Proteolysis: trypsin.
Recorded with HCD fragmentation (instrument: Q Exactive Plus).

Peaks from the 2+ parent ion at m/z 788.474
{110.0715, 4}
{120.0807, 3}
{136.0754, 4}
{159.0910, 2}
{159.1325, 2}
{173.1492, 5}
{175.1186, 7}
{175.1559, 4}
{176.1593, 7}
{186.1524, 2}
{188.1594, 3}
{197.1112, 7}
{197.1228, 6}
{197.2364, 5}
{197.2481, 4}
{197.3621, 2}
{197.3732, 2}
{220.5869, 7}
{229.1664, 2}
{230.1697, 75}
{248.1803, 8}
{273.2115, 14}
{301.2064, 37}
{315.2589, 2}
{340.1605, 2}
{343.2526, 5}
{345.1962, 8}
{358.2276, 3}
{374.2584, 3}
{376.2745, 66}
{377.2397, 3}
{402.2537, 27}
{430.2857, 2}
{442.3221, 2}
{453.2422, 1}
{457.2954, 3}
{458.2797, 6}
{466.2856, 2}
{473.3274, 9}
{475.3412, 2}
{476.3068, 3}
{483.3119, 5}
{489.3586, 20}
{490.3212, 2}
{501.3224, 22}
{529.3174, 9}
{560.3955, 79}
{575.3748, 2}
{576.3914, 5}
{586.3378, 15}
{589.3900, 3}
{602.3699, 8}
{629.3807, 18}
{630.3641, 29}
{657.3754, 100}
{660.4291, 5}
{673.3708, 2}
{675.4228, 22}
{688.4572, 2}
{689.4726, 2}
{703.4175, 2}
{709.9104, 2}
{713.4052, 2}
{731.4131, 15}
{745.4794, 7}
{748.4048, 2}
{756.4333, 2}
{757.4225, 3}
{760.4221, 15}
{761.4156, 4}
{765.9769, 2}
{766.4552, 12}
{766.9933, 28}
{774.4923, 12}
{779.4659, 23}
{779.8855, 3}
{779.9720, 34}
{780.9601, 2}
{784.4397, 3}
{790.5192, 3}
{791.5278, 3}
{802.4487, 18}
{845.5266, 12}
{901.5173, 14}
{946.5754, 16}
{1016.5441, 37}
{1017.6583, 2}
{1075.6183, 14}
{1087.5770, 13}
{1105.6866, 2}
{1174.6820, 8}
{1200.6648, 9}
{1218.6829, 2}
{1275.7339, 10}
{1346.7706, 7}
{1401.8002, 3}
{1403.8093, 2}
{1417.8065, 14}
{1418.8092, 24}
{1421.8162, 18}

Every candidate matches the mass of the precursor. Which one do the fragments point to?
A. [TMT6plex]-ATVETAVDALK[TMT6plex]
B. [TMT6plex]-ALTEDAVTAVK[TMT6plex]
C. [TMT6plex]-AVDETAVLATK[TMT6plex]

Option A.

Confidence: 99%
Ions assigned: whole tag = 230.1697, a1 = 273.2115, b1 = 301.2064, a2 = 374.2584, y1 = 376.2745, b2 = 402.2537, a3 = 473.3274, b3-18 = 483.3119, y2 = 489.3586, b3 = 501.3224, y3 = 560.3955, a4 = 602.3699, b4 = 630.3641, y4 = 675.4228, a5 = 703.4175, b5-18 = 713.4052, b5 = 731.4131, y5 = 774.4923, parent-18^2 = 779.4659, parent-18^2 M+1 = 779.9720, b6-18 = 784.4397, b6 = 802.4487, y6 = 845.5266, b7 = 901.5173, y7 = 946.5754, b8 = 1016.5441, y8 = 1075.6183, b9 = 1087.5770, y9 = 1174.6820, b10 = 1200.6648, y10 = 1275.7339